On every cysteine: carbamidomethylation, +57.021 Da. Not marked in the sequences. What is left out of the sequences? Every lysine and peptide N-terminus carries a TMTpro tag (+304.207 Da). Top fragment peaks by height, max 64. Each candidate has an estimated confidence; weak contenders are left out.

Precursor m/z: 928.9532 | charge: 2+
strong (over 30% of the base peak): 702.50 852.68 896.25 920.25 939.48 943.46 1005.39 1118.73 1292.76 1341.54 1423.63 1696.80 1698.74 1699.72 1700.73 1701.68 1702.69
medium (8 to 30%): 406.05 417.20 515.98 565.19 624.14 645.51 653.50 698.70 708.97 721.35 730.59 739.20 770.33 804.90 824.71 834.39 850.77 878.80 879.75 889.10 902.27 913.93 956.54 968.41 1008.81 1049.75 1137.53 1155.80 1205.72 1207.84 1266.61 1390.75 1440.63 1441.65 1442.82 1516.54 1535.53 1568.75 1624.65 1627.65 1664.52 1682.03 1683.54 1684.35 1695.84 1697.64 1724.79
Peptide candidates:
- EMSSLSSEGEVQNR	high
Mods: only the fixed ones
Chemical formula: C68[13C]7H126N20[15N]2O30S
Calculated mass: 1855.8906 Da
Cleavages seen: 11 of 13
Protein: ATP-binding cassette sub-family C member 3 (Abcc3, B2RX12)
Organism: Mus musculus
Annotation: 417.20 -> y3; 565.19 -> b2; 645.51 -> y5; 702.50 -> y6; 721.35 -> b4-H2O; 824.71 -> a5; 834.39 -> b5-H2O; 852.68 -> b5; 920.25 -> parent-H2O++; 939.48 -> b6; 1005.39 -> y9; 1118.73 -> y10; 1137.53 -> b8-H2O; 1155.80 -> b8; 1205.72 -> y11; 1292.76 -> y12; 1341.54 -> b10; 1423.63 -> y13; 1440.63 -> b11; 1568.75 -> b12

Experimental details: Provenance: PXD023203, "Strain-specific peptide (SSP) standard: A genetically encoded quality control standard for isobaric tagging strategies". Source species: Mus musculus. Sample conditions: material: liver; mixed channels: liver from 8 mouse strains (129S1/SvImJ, A/J, C57BL/6J, CAST/EiJ, NOD/ShiLtJ, NZO/HlLtJ, PWK/PhJ, WSB/EiJ). Peptides were produced with trypsin as the protease. These are CID spectra acquired on Orbitrap Eclipse. Fragment m/z values are accurate only to about 0.5.